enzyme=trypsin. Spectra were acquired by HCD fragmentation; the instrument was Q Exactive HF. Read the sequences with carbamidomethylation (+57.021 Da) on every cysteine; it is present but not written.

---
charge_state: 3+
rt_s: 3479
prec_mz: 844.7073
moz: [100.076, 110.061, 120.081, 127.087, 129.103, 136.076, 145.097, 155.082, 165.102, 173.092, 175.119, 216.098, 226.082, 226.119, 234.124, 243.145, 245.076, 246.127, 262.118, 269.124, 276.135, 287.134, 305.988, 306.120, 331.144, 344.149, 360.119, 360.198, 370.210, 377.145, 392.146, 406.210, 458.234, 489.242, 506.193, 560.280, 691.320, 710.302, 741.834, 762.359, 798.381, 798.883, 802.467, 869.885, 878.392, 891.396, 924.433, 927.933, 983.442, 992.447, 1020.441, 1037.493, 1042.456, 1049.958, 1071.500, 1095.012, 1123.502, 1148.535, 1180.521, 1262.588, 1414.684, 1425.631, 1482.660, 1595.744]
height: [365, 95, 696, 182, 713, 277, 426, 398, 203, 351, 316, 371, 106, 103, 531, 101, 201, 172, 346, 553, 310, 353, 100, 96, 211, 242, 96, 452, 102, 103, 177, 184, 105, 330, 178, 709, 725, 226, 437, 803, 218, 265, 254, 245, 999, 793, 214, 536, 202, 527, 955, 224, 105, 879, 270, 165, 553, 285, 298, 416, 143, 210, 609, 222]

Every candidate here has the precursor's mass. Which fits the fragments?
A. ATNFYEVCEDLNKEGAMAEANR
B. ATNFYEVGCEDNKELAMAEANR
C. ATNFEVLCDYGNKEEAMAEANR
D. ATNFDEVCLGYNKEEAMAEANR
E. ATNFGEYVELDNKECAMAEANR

Select D (ATNFDEVCLGYNKEEAMAEANR).

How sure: 0.99
Marked peaks: 175.119 (y1+), 360.198 (y3+), 489.242 (y4+), 560.280 (y5+), 691.320 (y6+), 762.359 (y7+), 891.396 (y8+), 1020.441 (y9+), 1148.535 (y10+), 1262.588 (y11+), 1425.631 (y12+), 1482.660 (y13+), 741.834 (y13++), 1595.744 (y14+), 798.381 (y14++), 878.392 (y15++), 927.933 (y16++), 992.447 (y17++), 1049.958 (y18++), 1123.502 (y19++), 1180.521 (y20++), 173.092 (b2+), 287.134 (b3+), 869.885 (y15-NH3++), 983.442 (y17-H2O++), 155.082 (b2-H2O+), 269.124 (b3-H2O+), 145.097 (a2+), 216.098 (int. TN), 234.124 (int. NF-CO), 243.145 (int. NK), 245.076 (int. DE), 262.118 (int. NF), 331.144 (int. CLG), 377.145 (int. NFD), 392.146 (int. FDE), 406.210 (int. YNK), 120.081 (immonium F), 136.076 (immonium Y), 798.883 (y14++ iso1)